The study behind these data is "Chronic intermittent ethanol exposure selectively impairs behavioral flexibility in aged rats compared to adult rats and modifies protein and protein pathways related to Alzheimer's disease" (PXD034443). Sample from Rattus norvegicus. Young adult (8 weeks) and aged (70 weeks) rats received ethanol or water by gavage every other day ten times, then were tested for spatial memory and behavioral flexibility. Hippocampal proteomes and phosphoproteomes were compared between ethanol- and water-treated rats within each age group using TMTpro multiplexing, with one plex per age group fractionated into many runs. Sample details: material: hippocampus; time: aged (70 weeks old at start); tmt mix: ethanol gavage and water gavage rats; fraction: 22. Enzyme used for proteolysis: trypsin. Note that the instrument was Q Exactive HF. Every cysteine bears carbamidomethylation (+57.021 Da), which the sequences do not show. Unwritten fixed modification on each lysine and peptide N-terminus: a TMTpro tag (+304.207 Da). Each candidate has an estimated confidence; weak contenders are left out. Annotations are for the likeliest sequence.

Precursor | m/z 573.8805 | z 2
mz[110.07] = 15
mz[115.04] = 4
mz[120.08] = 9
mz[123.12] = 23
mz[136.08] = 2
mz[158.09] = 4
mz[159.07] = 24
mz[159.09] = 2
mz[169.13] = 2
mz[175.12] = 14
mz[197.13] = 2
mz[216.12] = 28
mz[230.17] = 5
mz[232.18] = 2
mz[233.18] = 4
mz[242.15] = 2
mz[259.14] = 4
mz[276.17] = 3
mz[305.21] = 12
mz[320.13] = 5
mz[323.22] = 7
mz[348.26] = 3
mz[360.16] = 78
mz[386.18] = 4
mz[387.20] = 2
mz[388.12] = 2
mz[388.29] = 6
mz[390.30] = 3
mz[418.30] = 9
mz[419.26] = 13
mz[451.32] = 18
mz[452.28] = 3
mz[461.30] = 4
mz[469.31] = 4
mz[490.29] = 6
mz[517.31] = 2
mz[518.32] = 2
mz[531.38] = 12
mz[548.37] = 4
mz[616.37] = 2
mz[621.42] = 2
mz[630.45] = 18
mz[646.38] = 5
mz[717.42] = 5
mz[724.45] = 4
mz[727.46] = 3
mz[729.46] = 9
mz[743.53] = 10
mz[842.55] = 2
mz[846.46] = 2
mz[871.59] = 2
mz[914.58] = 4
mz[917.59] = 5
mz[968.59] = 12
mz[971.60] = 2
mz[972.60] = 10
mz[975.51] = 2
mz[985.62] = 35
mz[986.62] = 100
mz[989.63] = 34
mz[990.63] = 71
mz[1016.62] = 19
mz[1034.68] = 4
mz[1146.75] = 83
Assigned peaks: [(158.09, "y1-NH3"), (175.12, "y1"), (259.14, "y2-NH3"), (276.17, "y2"), (305.21, "tag ion"), (387.20, "y3-NH3"), (390.30, "a1"), (418.30, "b1"), (517.31, "y4"), (531.38, "b2"), (616.37, "y5"), (630.45, "b3"), (729.46, "y6"), (743.53, "b4"), (871.59, "b5"), (1146.75, "parent")]
Shortlist:
1) LLVLQTR (probable, 90%)
Modifications: only the fixed ones; Chemical formula: C46[13C]7H96N12[15N]2O13; Matched intensity: 24%; Backbone bonds with an ion: 6 of 6; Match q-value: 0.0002; Residues the ladder does not order: none